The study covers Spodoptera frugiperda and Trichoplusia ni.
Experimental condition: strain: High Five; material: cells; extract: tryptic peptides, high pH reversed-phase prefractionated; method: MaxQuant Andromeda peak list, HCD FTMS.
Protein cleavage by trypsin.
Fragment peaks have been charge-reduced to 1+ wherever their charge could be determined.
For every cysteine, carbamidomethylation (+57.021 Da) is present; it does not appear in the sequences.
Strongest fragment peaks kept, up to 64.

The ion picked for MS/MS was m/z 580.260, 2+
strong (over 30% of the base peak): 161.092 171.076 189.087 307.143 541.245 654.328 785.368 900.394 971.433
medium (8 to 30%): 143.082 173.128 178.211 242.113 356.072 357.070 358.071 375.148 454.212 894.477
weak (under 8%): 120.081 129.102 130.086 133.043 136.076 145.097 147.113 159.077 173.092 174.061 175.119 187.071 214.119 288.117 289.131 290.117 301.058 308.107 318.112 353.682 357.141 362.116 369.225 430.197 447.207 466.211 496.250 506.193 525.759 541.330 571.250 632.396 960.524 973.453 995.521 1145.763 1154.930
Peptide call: STADMLSFCK (99%)
Chemical formula: C48H78N12O17S2
Monoisotopic mass: 1158.5049 Da
Share of listed intensity explained: 78%
Bond coverage: 8 of 9
Taxon: Trichoplusia ni
Observed mass: 1158.505 Da
Identified fragments:
imm(F) 120.081
y1-H2O 129.102
y1-NH3 130.086
imm(C(cam)) 133.043
int(TA-CO) 145.097
y1 147.113
int(AD-CO) 159.077
a2 161.092
b2-H2O 171.076
int(TA) 173.092
int(AD) 187.071
b2 189.087
b3-H2O 242.113
int(TAD) 288.117
y2-H2O 289.131
y2-NH3 290.117
y2 307.143
int(FC) 308.107
int(ADM) 318.112
b4-H2O 357.141
b4 375.148
y3 454.212
b5 506.193
y4 541.245
precursor-H2O++ 571.250
y5 654.328
y6 785.368
y7 900.394
y8 971.433